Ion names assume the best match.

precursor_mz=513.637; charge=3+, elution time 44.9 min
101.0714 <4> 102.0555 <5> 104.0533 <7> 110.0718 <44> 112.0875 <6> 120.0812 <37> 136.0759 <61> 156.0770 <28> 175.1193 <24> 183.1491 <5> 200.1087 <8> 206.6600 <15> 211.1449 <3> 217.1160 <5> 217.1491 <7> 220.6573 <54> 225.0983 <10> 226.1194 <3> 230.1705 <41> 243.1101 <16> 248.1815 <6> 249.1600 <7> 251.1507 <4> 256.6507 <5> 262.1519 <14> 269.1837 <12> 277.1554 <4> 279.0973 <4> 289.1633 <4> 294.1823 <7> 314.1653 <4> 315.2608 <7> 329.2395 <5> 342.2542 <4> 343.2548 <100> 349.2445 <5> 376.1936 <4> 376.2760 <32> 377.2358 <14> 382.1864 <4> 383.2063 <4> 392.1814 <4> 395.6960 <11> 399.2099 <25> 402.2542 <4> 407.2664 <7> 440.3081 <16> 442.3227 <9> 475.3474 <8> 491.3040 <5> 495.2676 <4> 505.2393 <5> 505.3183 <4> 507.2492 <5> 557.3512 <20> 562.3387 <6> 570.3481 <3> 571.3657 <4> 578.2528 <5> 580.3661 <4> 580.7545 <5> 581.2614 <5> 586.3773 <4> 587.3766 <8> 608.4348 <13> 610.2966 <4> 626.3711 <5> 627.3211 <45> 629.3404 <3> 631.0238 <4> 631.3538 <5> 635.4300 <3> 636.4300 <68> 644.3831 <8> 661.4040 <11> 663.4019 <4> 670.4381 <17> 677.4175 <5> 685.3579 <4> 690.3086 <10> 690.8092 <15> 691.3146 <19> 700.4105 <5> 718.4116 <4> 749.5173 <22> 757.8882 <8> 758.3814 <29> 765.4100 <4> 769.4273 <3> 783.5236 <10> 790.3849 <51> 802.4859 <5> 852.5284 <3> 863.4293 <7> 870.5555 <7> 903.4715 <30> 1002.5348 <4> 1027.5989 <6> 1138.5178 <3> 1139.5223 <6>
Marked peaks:
y1 +R: 175.1193
y2 +S: 262.1519
y3 +H: 399.2099
y3(2+): 200.1087
y4(2+) +I: 256.6507
y5 +D: 627.3211
y5(2+): 314.1653
y6 +Y: 790.3849
y6(2+): 395.6960
y7 +L: 903.4715
y8 +V: 1002.5348
b1 +[+229.1629]-L: 343.2548
b2 +P: 440.3081
b4 +PV: 636.4300
b5 +L: 749.5173
b7 +YD: 1027.5989
y3-17: 382.1864
y4-17: 495.2676
y5-17: 610.2966
a1: 315.2608
a4: 608.4348
HS internal: 225.0983
LY-28 internal: 249.1600
IH internal: 251.1507
LY internal: 277.1554
YD internal: 279.0973
PPV internal: 294.1823
LYD internal: 392.1814
PPVL internal: 407.2664
PPVLYD internal: 685.3579
Imm-H: 110.0718
Imm-R-17: 112.0875
Imm-Y: 136.0759
cleaved tag: 230.1705
Proposed peptide: [+229.1629]-LPPVLYDIHSR
Assignment confidence: very strong, 99%
Mods: a TMT 6/10/11-plex tag on the N-terminus
Chemical formula: C69[13C]4H116N17[15N]O18
Explained intensity: 53%
Cleavages seen: 10 of 10
Measured neutral mass: 1537.889 Da

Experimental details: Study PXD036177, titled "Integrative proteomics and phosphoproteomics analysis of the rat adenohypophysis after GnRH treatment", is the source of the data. Sampled organism(s): Rattus norvegicus. Recorded for this sample: material: adenohypophysis; multiplexed conditions: negative control and GnRH (gonadorelin) treated. The proteins underwent trypsin digestion. Instrument and fragmentation method: Q Exactive HF, HCD.